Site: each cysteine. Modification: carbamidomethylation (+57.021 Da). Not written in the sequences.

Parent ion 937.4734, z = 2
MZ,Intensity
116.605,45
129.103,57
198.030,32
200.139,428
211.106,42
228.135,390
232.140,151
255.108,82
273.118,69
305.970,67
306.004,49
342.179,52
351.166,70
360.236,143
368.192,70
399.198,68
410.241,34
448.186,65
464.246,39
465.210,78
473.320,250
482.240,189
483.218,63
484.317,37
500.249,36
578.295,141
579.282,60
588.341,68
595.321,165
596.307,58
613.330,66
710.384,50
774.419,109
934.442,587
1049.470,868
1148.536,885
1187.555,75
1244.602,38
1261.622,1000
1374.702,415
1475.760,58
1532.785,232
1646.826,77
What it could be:
- NLNGTILVDCGEDIKGR	firm
Mods: only the fixed ones
Chemical formula: C77H132N24O28S
Theoretical neutral mass: 1872.9364 Da
Mass error: -2.2 ppm
Share of listed intensity explained: 87%
Backbone bonds with an ion: 13 of 16
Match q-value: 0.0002
Source protein: inorganic diphosphatase (ppaC, Q18D73)
Species: Clostridioides difficile
Residues the ladder does not order: N1-L2, G11-E12, G16-R17
Matched peaks:
232.14 y2
360.24 y3
473.32 y4
588.34 y5
774.42 y7
934.44 y8
1049.47 y9
1148.54 y10
1261.62 y11
1374.70 y12
1475.76 y13
1532.79 y14
1646.83 y15
228.14 b2
342.18 b3
399.20 b4
500.25 b5
613.33 b6
1244.60 y11-NH3
211.11 b2-NH3
482.24 b5-H2O
483.22 b5-NH3
595.32 b6-H2O
596.31 b6-NH3
200.14 a2
255.11 internal NGT-H2O
273.12 internal NGT

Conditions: Organism: Clostridioides difficile 630. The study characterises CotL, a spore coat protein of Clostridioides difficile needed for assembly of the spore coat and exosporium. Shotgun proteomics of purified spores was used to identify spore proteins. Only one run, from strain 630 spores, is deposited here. Conditions of this sample: strain: 630; material: spores; extract: total spore proteins, urea 8 M. Protein cleavage by trypsin. Fragmentation by HCD; spectra measured on Q Exactive HF.